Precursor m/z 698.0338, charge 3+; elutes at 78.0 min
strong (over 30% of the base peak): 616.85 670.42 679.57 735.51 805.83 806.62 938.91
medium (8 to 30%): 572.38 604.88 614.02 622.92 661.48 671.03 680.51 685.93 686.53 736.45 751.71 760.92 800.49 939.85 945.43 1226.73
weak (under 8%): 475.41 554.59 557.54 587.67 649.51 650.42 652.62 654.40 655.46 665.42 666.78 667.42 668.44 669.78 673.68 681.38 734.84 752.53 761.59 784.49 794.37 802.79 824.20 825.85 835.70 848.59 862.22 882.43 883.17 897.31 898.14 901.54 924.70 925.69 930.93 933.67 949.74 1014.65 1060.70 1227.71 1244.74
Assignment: EPPFTLSELETIYPLASGK
Probability correct: 90%
Modified residues: none
Chemical formula: C97H150N20O31
Intensity explained: 41%
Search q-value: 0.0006
Protein: Arginine--tRNA ligase (argS, A0A1M5ZLJ9)
Neutral mass: 2091.080 Da
Stretches of unproven order: E1-P2, P3-L9, Y13-S17, G18-K19
Matched peaks: 735.51 y_7 | 670.42 b_12-H2O 2+ | 679.57 b_12 2+ | 572.38 y_6 or b_5 | 736.45 y_7 isotope | 614.02 b_11-H2O 2+ | 760.92 b_13 2+ or y_14 2+ | 1226.73 b_11-H2O | 622.92 b_11 2+ | 800.49 b_14-H2O 2+ | 945.43 b_17 2+ | 1244.74 b_11 | 949.74 y_9 | 933.67 y_17 2+ | 848.59 y_8 | 1227.71 b_11-H2O isotope | 1014.65 b_9 | 667.42 b_6-H2O

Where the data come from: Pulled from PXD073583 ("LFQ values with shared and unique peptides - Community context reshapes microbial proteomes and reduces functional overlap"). Sample conditions: medium: YCFA medium. The peptides result from digestion with trypsin. Which fragmentation method? CID. Fragment tolerance: 0.5 m/z.